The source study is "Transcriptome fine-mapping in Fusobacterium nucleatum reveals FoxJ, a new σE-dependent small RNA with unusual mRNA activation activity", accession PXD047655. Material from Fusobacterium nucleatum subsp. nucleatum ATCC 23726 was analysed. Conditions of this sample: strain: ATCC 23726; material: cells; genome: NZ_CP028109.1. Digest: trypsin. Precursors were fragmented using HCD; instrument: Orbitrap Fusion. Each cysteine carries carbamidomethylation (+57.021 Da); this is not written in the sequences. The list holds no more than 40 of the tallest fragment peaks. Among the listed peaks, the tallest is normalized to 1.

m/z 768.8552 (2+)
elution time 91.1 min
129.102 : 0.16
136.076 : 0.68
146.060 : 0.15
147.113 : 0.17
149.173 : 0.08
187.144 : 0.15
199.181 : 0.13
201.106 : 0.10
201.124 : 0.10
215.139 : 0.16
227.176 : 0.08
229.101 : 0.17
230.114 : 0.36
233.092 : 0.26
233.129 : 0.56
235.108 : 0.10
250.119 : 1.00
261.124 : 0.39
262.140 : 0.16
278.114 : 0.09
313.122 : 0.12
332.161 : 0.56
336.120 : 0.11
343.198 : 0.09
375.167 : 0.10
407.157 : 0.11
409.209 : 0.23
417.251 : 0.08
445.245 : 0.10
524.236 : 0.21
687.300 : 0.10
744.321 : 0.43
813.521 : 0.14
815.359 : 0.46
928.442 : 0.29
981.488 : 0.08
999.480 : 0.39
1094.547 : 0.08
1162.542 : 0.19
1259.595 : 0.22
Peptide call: NYPYALAGYDFDK (confidence 99%)
Modified residues: none; Molecular formula: C73H97N15O22; Intensity explained: 75%; Backbone bonds with an ion: 11 of 12; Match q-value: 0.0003; Protein's organism: Fusobacterium nucleatum; Observed mass: 1535.696 Da; Order not shown by the fragments: N1-Y2
Fragment annotation: y1+ (147.113) | y2+ (262.140) | y3+ (409.209) | y4+ (524.236) | y5+ (687.300) | y6+ (744.321) | y7+ (815.359) | y8+ (928.442) | y9+ (999.480) | y10+ (1162.542) | y11+ (1259.595) | b2+ (278.114) | b3+ (375.167) | y1-H2O+ (129.102) | a2+ (250.119) | internal YP-CO (233.129) | internal YA (235.108) | internal YP (261.124) | internal PYA (332.161) | internal GYD (336.120) | internal AGYD (407.157) | internal PYAL (445.245) | imm. Y (136.076)